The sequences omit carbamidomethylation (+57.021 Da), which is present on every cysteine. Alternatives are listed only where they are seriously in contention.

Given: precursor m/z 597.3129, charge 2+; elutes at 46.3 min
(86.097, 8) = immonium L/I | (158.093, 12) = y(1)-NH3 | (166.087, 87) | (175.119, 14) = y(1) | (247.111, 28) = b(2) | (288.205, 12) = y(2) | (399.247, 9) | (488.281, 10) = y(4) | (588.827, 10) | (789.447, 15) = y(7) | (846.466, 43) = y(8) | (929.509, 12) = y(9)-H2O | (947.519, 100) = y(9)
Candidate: VM(ox)TGSTIAELR (confidence 99%)
Modified residues: oxidation on M2
Chemical formula: C49H88N14O18S
Matched intensity: 71%
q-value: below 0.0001
From protein: Carbamoyl phosphate synthase large chain (carB, A0AAJ5VEA5)
Order not fixed by the main ion series: V1-M2, S5-I7, A8-E9

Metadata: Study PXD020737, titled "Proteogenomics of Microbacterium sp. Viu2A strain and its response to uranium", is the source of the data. Sample organism: Microbacterium sp. Experimental condition: strain: Viu2A. Proteins were subjected to digestion with trypsin. The data come from Q Exactive HF.